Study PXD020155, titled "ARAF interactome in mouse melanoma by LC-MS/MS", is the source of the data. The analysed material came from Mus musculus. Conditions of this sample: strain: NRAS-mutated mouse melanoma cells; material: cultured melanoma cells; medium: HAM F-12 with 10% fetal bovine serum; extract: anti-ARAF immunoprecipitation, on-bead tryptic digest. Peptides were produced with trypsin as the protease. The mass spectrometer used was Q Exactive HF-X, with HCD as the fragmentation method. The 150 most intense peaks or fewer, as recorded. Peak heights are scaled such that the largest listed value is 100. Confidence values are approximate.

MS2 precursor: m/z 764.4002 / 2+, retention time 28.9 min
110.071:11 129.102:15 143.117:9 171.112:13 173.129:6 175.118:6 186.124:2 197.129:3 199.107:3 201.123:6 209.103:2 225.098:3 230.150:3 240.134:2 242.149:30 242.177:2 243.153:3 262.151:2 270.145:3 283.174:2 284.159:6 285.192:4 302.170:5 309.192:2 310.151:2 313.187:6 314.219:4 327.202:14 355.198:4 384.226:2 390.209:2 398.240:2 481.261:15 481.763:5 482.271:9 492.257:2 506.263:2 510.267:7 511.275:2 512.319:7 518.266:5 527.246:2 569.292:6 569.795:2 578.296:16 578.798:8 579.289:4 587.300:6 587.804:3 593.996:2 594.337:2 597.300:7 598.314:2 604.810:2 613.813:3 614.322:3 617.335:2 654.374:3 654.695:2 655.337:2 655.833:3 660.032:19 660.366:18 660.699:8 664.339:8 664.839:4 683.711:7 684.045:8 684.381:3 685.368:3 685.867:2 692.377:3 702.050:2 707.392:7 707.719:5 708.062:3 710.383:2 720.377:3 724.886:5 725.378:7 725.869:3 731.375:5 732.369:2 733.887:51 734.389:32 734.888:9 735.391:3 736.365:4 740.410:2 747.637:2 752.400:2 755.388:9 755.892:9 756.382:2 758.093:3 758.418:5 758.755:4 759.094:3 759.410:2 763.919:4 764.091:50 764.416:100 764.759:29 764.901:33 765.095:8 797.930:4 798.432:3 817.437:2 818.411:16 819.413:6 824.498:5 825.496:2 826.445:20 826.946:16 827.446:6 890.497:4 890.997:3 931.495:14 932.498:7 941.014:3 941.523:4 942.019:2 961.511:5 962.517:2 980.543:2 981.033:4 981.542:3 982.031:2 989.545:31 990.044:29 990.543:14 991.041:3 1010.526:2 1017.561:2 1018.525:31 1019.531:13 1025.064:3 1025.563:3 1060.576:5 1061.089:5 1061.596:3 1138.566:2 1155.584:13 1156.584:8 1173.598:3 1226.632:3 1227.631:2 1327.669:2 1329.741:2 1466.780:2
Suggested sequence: SLTAHSISNVQQSR (prob. 99%)
Theoretical neutral mass: 1526.7801 Da
Protein's organism: Mus musculus
What each peak is: 110.07 imm(H) | 173.13 a2 | 175.12 y1 | 201.12 b2 | 262.15 y2 | 284.16 b3-H2O | 302.17 b3 | 310.15 internal TAH | 355.20 b4-H2O | 390.21 y3 | 482.27 a5 | 492.26 b5-H2O | 510.27 b5 | 511.28 b5 iso1 | 518.27 y4 | 569.29 y10-H2O++ | 569.80 y10-H2O++ iso1 | 578.30 y10++ | 578.80 y10++ iso1 | 579.29 b6-H2O | 597.30 b6 | 604.81 y11-H2O++ | 613.81 y11++ | 617.34 y5 | 655.34 y12-H2O++ | 664.34 y12++ | 664.84 y12++ iso1 | 692.38 b7-H2O | 710.38 b7 | 731.38 y6 | 755.39 prec-H2O++ | 755.89 prec-H2O++ iso1 | 818.41 y7 | 819.41 y7 iso1 | 931.50 y8 | 932.50 y8 iso1 | 1010.53 b10 | 1018.53 y9 | 1019.53 y9 iso1 | 1155.58 y10 | 1156.58 y10 iso1 | 1226.63 y11 | 1227.63 y11 iso1 | 1327.67 y12